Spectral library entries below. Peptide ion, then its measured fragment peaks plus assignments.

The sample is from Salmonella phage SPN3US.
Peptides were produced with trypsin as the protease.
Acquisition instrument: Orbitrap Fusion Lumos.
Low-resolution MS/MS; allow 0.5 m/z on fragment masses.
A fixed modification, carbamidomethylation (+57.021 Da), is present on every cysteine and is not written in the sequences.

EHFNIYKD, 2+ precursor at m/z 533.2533
• 110.33  114 H immonium
• 120.30  35 F immonium
• 129.30  999
• 130.22  78
• 136.22  241 Y immonium
• 143.28  84
• 147.27  231
• 166.19  46
• 169.27  33
• 171.31  119
• 175.25  62
• 187.37  34
• 199.21  60
• 207.34  51
• 217.24  87
• 221.30  172
• 228.29  36
• 235.27  40
• 239.26  50 a2
• 240.25  152
• 245.30  71 y2-NH3
• 249.24  353 b2-H2O
• 250.21  72
• 251.31  36
• 256.23  35
• 258.26  242
• 262.29  447 y2
• 267.27  290 b2
• 276.30  186
• 285.30  41
• 292.33  177
• 341.33  60
• 345.30  75
• 359.29  61
• 363.31  492
• 369.31  151
• 375.34  125
• 387.33  77
• 396.29  92 b3-H2O
• 403.32  35
• 414.31  131 b3
• 425.36  139 y3
• 468.92  128 y7 2+
• 476.53  85
• 482.37  65
• 498.34  97
• 510.36  277 b4-H2O
• 511.35  47
• 512.32  54
• 515.47  268
• 516.43  53
• 524.31  90 p-H2O 2+
• 528.34  197 b4
• 538.35  48 y4
• 578.32  44
• 595.37  118
• 613.32  76
• 623.34  185 b5-H2O
• 624.34  99 b5-H2O isotope
• 641.31  181 b5
• 652.42  56 y5
• 675.38  40
• 799.43  125 y6
• 804.40  67 b6
Match confidence: 99%